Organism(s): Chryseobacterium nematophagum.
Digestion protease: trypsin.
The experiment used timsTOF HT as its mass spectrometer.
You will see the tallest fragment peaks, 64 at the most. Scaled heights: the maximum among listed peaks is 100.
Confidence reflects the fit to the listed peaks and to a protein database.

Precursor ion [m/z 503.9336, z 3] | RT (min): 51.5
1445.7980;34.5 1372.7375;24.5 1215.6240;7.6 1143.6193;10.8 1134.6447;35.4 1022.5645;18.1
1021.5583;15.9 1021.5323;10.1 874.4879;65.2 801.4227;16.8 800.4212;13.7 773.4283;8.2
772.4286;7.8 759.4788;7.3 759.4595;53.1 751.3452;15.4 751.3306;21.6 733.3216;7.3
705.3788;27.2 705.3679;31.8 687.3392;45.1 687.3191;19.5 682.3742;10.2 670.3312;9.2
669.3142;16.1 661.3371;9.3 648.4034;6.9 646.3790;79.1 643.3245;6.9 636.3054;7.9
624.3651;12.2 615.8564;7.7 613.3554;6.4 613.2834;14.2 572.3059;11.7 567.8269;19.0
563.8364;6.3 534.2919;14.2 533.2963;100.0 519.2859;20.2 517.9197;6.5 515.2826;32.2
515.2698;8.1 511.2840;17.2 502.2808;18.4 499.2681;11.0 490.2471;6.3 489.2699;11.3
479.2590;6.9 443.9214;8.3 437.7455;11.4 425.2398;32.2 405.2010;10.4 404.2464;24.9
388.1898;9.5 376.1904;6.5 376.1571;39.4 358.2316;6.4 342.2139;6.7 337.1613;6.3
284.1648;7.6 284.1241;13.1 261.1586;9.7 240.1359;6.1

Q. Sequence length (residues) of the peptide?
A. Peptide length = 12 residues.

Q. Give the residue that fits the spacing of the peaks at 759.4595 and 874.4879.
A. Delta = 115.0284; match: aspartate (D) (residue mass 115.0269).

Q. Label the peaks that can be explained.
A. 533.2963 -> y4 | 646.3790 -> y5 | 874.4879 -> y7 | 759.4595 -> y6 | 687.3392 -> b6-CH4SO | 376.1571 -> b3 | 1134.6447 -> y9 | 425.2398 -> b4-CH4SO | 515.2826 -> y4-H2O | 404.2464 -> y3 | 751.3306 -> b6 | 567.8269 -> y9++ | 502.2808 -> y8-H2O++ | 1022.5645 -> y8 isotope | 511.2840 -> y8++ | 1021.5583 -> y8 | 800.4212 -> b7-CH4SO | 624.3651 -> y10++ | 572.3059 -> b5-CH4SO | 437.7455 -> y7++ | 489.2699 -> internal-DIIF | 261.1586 -> internal-IF | 636.3054 -> b5 | 615.8564 -> y10-NH3++ | 733.3216 -> b6-H2O

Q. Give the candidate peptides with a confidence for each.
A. M[+15.9949]DIIFDLIEKEK
P(correct): 0.99

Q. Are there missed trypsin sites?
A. missed=1; after K10.